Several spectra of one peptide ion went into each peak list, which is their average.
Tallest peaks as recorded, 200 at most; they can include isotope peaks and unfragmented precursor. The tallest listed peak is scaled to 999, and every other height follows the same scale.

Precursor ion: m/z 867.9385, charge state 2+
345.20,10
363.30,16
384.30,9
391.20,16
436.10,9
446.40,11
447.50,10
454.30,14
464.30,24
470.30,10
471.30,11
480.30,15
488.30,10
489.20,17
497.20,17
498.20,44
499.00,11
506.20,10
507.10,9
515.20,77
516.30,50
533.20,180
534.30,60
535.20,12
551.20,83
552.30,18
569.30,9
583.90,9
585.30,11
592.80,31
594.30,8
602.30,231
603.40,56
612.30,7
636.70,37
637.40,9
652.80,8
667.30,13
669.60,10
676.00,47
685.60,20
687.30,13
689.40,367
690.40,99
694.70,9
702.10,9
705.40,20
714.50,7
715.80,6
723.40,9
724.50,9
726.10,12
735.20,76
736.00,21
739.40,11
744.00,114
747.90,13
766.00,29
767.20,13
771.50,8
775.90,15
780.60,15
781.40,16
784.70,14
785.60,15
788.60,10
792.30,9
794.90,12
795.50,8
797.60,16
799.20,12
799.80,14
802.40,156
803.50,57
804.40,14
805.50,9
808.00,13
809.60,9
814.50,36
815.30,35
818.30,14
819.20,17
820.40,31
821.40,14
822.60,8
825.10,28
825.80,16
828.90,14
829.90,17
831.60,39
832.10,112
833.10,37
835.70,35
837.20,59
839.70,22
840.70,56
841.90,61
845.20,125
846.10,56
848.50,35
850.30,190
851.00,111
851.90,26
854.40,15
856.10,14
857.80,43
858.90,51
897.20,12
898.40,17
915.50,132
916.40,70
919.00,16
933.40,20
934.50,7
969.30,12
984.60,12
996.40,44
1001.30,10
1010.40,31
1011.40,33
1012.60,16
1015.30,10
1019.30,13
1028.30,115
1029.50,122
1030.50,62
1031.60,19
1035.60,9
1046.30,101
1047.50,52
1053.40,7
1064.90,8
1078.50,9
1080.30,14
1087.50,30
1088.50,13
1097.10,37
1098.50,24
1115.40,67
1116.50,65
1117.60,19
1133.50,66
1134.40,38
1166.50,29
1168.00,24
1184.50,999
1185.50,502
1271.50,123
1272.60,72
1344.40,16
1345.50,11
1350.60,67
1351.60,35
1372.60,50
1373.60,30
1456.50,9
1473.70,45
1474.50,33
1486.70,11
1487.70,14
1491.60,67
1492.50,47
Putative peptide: TFNTSPGDIISPNFPK
Confidence: very high
PTMs: none
Intensity explained: 57%
Cleavages seen: 11 of 15
Source protein: Cubilin (Cubn, O70244)
Protein positions: 2923-2938
Organism: Rattus norvegicus
Annotation: 1184.50 -> y11 | 1185.50 -> y11 M+1 | 689.40 -> y6 | 602.30 -> y5 | 533.20 -> b5-H2O | 802.40 -> y7 | 915.50 -> y8 | 1271.50 -> y12 | 1029.50 -> b10-NH3 | 1028.30 -> b10-H2O | 744.00 -> y14^2 | 1046.30 -> b10 | 690.40 -> y6 M+1 | 551.20 -> b5 | 1272.60 -> y12 M+1 | 1115.40 -> b11-H2O | 1491.60 -> b14 | 1133.50 -> b11 | 803.50 -> y7 M+1 | 603.40 -> y5 M+1 | 1047.50 -> b10 M+1 | 1372.60 -> y13 | 1492.50 -> b14 M+1 | 1473.70 -> b14-H2O | 1134.40 -> b11 M+1 | 592.80 -> y11^2 | 820.40 -> b8 | 1087.50 -> y10 | 1373.60 -> y13 M+1 | 1166.50 -> y11-H2O | 464.30 -> b4 | 933.40 -> b9 | 705.40 -> b7 | 552.30 -> b5 M+1 | 821.40 -> b8 M+1 | 1088.50 -> y10 M+1 | 934.50 -> b9 M+1

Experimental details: The sample originates from Rattus norvegicus. Acquired with CID fragmentation. MS2 resolution: low (0.5 m/z tolerance).